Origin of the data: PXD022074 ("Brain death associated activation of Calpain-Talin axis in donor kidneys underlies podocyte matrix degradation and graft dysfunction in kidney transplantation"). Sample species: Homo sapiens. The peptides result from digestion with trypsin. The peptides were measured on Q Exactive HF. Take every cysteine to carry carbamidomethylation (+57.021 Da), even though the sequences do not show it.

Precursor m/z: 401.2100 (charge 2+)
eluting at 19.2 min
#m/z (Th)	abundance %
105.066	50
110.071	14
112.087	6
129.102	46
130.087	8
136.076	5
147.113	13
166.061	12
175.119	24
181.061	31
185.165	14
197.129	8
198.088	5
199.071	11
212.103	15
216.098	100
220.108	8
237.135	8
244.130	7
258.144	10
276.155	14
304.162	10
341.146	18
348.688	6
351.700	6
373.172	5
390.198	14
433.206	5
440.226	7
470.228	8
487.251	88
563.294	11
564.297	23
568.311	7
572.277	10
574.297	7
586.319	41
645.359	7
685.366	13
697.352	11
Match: SQVPNEK
Confidence in the match: 0.99
PTMs: none
Theoretical neutral mass: 800.4028 Da
Mass error: +3.3 ppm
From protein: ADP-ribose pyrophosphatase, mitochondrial (NUDT9, Q9BW91)
Protein positions: 78-84
Species: Homo sapiens
Neutral mass: 800.405 Da
Order taken from the database: S1-Q2
Ions assigned: 129.102 (y1-H2O); 130.087 (y1-NH3); 147.113 (y1); 197.129 (VP internal); 198.088 (b2-H2O); 199.071 (b2-NH3); 212.103 (PN internal); 216.098 (b2); 244.130 (y4^2); 258.144 (y2-H2O); 276.155 (y2); 341.146 (PNE internal); 348.688 (y6-H2O^2); 373.172 (y3-NH3); 390.198 (y3); 470.228 (y4-NH3); 487.251 (y4); 568.311 (y5-H2O); 586.319 (y5); 697.352 (y6-NH3)